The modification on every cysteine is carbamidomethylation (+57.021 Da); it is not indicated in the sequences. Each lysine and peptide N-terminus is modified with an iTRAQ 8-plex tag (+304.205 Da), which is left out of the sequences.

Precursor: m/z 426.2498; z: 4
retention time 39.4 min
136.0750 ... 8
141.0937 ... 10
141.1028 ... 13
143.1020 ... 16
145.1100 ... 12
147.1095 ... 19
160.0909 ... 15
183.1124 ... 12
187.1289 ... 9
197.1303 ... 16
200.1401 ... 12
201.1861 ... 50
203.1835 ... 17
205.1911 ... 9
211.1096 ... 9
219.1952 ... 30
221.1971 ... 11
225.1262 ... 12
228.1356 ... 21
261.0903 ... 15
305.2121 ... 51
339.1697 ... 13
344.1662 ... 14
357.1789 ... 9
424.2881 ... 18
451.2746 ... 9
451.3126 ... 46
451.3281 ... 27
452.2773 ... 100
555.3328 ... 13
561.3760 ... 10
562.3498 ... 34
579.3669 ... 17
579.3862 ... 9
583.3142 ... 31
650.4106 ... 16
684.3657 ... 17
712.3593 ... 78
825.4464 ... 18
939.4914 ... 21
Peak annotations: 452.2773 is b1; 712.3593 is b3; 305.2121 is cleaved tag; 451.3126 is y1; 562.3498 is y2-NH3; 583.3142 is b2; 939.4914 is b5; 825.4464 is b4; 424.2881 is a1; 684.3657 is a3; 650.4106 is y3; 261.0903 is int. ME; 555.3328 is a2; 579.3862 is y2
Ranking: {"FMELNLAQK": "99%"}
Mods: only the fixed ones | Elemental formula: C63[13C]14H128N18[15N]2O20S | Theoretical neutral mass: 1700.9745 Da | Precursor mass error: -2.6 ppm | Cleavages seen: 8 of 8 | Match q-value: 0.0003 | Observed mass: 1700.970 Da | Stretches of unproven order: none

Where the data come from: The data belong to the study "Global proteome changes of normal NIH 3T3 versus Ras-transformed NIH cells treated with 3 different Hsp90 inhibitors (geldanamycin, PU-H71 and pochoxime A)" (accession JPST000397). Sample: Mus musculus. Sample conditions: material: cultured fibroblast cells; time: 24 h treatment; medium: DMEM with 10% fetal bovine serum; mixed in run: normal NIH-3T3 and Ras-transformed NIH-3T3 cells treated with vehicle (DMSO), geldanamycin, PU-H71 or pochoxime A. Protein cleavage by trypsin. Acquisition was done on TripleTOF 5600.